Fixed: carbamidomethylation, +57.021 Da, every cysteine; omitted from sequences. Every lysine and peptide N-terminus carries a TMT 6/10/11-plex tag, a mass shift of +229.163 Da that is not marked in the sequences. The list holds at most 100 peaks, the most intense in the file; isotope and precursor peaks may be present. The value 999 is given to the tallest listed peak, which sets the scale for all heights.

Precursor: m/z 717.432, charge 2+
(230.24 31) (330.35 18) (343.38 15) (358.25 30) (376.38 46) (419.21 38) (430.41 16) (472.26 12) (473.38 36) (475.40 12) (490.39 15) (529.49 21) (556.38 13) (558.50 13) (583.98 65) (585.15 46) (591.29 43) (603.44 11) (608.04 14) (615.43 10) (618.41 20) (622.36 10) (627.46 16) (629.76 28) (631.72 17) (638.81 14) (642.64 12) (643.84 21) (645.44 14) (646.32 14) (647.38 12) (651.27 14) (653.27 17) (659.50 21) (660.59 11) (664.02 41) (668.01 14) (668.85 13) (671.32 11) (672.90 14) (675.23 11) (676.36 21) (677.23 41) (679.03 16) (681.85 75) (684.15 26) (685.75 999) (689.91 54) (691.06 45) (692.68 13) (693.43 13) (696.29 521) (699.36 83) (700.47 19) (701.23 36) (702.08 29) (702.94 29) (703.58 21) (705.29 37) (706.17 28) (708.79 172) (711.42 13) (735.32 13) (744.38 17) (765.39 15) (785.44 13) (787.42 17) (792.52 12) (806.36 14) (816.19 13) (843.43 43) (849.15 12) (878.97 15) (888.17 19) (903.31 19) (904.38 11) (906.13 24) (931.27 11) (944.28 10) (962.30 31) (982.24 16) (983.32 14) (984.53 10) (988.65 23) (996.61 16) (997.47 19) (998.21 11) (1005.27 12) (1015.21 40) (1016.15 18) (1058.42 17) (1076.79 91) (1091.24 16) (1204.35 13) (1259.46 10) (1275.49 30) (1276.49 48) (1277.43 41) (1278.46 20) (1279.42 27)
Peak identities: y_1 376.38 | b_4 699.36 | b_4 13C 700.47 | y_7 1076.79
Peptide candidates:
* QNINIM[Oxidation]VK (prob. 0.90)
Mods: oxidation on M6
Monoisotopic mass: 1432.8478 Da
Cleavages seen: 3 of 7
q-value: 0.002
From protein: Intermembrane lipid transfer protein VPS13C (VPS13C, Q709C8)
Residues: 2191-2198
Species: Homo sapiens

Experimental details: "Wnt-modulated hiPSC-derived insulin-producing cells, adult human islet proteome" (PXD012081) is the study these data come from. The sample was prepared from Homo sapiens. The sample: run type: fraction series; material: hiPSC-derived pancreatic endocrine cells and adult pancreatic islets (mixed in TMT pool); extract: basic pH reversed-phase peptide fraction. The digestion used trypsin. The mass spectrometer used was Orbitrap Fusion, with CID as the fragmentation method. Fragment tolerance: 0.5 m/z.